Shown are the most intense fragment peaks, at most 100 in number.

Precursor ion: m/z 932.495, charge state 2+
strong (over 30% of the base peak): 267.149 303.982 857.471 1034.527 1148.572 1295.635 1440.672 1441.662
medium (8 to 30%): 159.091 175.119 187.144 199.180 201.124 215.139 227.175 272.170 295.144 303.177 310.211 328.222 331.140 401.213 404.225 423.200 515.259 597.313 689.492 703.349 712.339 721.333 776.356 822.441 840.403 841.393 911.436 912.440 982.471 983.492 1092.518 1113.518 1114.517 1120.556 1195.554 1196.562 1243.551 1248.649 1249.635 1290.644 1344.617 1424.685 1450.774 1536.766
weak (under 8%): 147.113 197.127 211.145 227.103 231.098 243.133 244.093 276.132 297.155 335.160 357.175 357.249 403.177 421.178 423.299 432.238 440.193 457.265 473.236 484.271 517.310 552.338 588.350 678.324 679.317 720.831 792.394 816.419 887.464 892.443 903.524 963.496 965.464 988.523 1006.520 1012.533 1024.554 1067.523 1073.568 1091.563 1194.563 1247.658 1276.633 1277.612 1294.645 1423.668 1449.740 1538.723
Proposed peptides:
#1 ITISSLQ[+0.9840]DLTLYNPER: 0.55
#2 ITISSLQDLTLYNPER via the M+1 peak: 0.30
The 1 Da shift has two readings: isotope or deamidation.
From protein: Insulin-like growth factor 2 mRNA-binding protein 1 (IGF2BP1, A0AAA9TJZ0)
Species: Bos taurus
Neutral mass: 1862.975 Da
Peak annotations, taking the likeliest candidate:
175.119	y1
187.144	a2
197.127	b2-18
215.139	b2
310.211	b3-18
328.222	b3
401.213	y3
484.271	b5-18
515.259	y4
678.324	y5
816.419	y14-18^2
892.443	y7
988.523	y8-17
1073.568	b10
1120.556	y9
1449.740	y12
1536.766	y13

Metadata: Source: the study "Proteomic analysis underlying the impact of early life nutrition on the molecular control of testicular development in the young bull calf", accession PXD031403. The sample was prepared from Bos taurus. Sample conditions: material: testes parenchyma. Protein cleavage by trypsin. How were the spectra acquired? On Q Exactive, using HCD.